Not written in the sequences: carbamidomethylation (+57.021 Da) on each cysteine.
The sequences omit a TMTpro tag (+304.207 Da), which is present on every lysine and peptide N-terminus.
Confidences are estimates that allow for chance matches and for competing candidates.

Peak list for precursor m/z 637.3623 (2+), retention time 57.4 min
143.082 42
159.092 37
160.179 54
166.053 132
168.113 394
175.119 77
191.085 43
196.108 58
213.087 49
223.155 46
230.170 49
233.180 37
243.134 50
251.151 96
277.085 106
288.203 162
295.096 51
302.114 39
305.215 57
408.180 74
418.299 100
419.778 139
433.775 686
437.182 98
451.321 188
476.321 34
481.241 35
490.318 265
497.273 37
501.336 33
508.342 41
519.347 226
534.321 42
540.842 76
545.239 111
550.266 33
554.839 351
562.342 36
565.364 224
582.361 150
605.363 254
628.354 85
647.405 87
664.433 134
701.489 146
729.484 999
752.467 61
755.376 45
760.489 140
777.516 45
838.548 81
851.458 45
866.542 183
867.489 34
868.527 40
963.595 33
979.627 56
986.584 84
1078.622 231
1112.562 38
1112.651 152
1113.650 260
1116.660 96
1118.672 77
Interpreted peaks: 729.484 -> b_4 | 433.775 -> b_5(2+) | 554.839 -> b_7(2+) | 490.318 -> b_6(2+) | 605.363 -> parent-64(2+) | 519.347 -> b_2 | 866.542 -> b_5 | 701.489 -> a_4 | 166.053 -> y_1 | 545.239 -> y_4 | 277.085 -> y_2-18 | 418.299 -> b_1 | 251.151 -> LH internal | 628.354 -> parent-18(2+) | 838.548 -> a_5 | 408.180 -> y_3 | 305.215 -> whole tag | 979.627 -> b_6 | 295.096 -> y_2 | 243.134 -> LE internal | 223.155 -> LH-28 internal | 755.376 -> y_6 | 481.241 -> y_4-64 | 501.336 -> b_2-18
Rank 1: LTPLHLEM[Oxidation] 99%
Modifications: oxidation on M8
Elemental formula: C51[13C]7H97N11[15N]2O16S
Error: +2.2 ppm
Explained intensity: 54%
From protein: Cell cycle and apoptosis regulator protein 2 (Ccar2, Q8VDP4)
Organism: Mus musculus
Peptide ends: one end was not made by the enzyme

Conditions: The sample originates from Mus musculus. Proteolysis: trypsin. Precursors were fragmented using HCD.